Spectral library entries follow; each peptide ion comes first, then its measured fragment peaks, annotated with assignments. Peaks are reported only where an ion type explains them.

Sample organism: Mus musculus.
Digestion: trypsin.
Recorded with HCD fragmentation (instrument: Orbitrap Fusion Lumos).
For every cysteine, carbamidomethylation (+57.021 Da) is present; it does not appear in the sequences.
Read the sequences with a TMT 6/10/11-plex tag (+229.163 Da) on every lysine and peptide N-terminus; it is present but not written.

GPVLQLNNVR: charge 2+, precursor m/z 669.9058
175.119|15.20 "y_1"
230.170|100.00 "tag ion"
287.192|7.55 "b_1"
455.318|10.93 "a_3"
483.313|17.93 "b_3"
596.398|15.11 "b_4"
724.455|17.40 "b_5"
743.418|4.51 "y_6"
837.538|4.65 "b_6"
839.468|3.68 "y_7-NH3"
951.585|7.34 "b_7"
955.570|3.58 "y_8"
1052.622|8.40 "y_9"
1065.621|5.56 "b_8"
Estimated probability: 0.99

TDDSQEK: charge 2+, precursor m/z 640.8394
230.170|100.00 "tag ion"
303.222|9.60 "a_1"
331.216|7.80 "b_1"
376.275|43.11 "y_1"
446.245|43.63 "b_2"
505.318|25.98 "y_2"
561.271|78.01 "b_3"
631.833|11.06 "prec-H2O++"
633.374|9.04 "y_3"
648.304|17.22 "b_4"
720.408|63.67 "y_4"
748.366|8.63 "a_5"
758.347|4.38 "b_5-H2O"
776.362|14.88 "b_5"
835.434|29.28 "y_5"
877.408|10.10 "a_6"
905.402|22.87 "b_6"
950.462|14.59 "y_6"
Estimated probability: 0.99

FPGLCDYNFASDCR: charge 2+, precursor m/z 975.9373
133.043|3.70 "Imm-C(cam)"
136.075|4.87 "Imm-Y"
175.119|5.67 "y_1"
230.170|100.00 "tag ion"
318.123|6.29 "y_2-NH3"
335.149|58.11 "y_2"
349.243|26.07 "a_1"
377.237|19.18 "b_1"
428.196|8.69 "PGLC internal"
439.127|4.11 "CDY internal"
531.311|7.11 "b_3"
543.223|9.52 "PGLCD internal"
608.246|4.05 "y_5"
644.395|6.65 "b_4"
919.456|12.26 "b_6"
1032.416|17.64 "y_8"
1307.468|5.31 "y_10"
1574.636|12.63 "y_13"
Estimated probability: 0.99

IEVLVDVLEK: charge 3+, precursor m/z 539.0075
185.165|7.54 "VL-CO internal"
187.108|7.16 "VD-CO internal"
213.159|7.38 "VL internal"
215.102|10.55 "VD internal"
215.139|5.18 "LE-CO internal"
230.170|57.79 "tag ion"
243.133|2.69 "LE internal"
315.259|9.05 "a_1"
328.187|4.72 "LVD internal"
343.254|14.19 "b_1"
376.275|77.14 "y_1"
472.296|37.12 "b_2"
487.308|10.75 "y_2-H2O"
505.318|97.77 "y_2"
543.371|12.03 "a_3"
571.364|69.59 "b_3"
600.391|3.53 "y_3-H2O"
618.402|48.45 "y_3"
656.453|4.86 "a_4"
684.448|83.88 "b_4"
717.466|10.24 "y_4"
783.516|14.08 "b_5"
832.496|8.11 "y_5"
898.544|100.00 "b_6"
997.608|7.97 "b_7"
Estimated probability: 0.99

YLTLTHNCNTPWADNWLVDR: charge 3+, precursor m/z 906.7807
110.071|13.26 "Imm-H"
159.091|17.83 "Imm-W"
175.119|34.77 "y_1"
216.098|5.72 "NT internal"
230.170|100.00 "tag ion"
239.113|6.21 "TH internal"
247.086|6.81 "NC-CO internal"
252.109|9.81 "HN internal"
275.080|9.92 "NC internal"
290.145|7.37 "y_2"
300.170|5.60 "WL internal"
355.176|6.19 "PWA internal"
365.238|12.35 "a_1"
389.214|5.79 "y_3"
393.233|25.88 "b_1"
414.213|6.07 "NWL internal"
470.202|6.41 "PWAD internal"
479.780|9.62 "b_6++"
487.194|6.22 "WADN internal"
502.299|7.78 "y_4"
506.317|25.22 "b_2"
536.802|16.02 "b_7++"
579.369|9.66 "a_3"
589.355|12.16 "b_3-H2O"
607.364|51.46 "b_3"
673.840|7.74 "b_9++"
688.376|5.98 "y_5"
692.452|10.37 "a_4"
720.449|35.06 "b_4"
724.363|7.18 "b_10++"
802.421|38.65 "y_6"
803.486|29.15 "b_5-H2O"
821.496|52.54 "b_5"
917.447|11.62 "y_7"
988.487|12.33 "y_8"
1174.560|14.51 "y_9"
1271.617|40.89 "y_10"
Estimated probability: 0.99

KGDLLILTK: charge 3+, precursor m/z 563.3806
215.139|6.29 "LT internal"
230.170|32.64 "tag ion"
376.275|20.89 "y_1"
380.241|100.00 "b_3++"
400.276|1.92 "y_5-NH3++"
436.783|31.74 "b_4++"
477.323|38.87 "y_2"
493.325|56.15 "b_5++"
549.867|21.48 "b_6++"
590.407|39.89 "y_3"
606.408|7.35 "b_7++"
647.926|2.74 "b_8-H2O++"
656.933|2.12 "b_8++"
703.491|21.13 "y_4"
759.476|13.61 "b_3"
798.563|2.01 "y_5-H2O"
816.573|6.32 "y_5"
872.561|7.69 "b_4"
929.659|11.90 "y_6"
957.648|2.30 "a_5"
985.644|12.24 "b_5"
1098.726|6.74 "b_6"
1101.702|2.67 "y_8"
Estimated probability: 0.99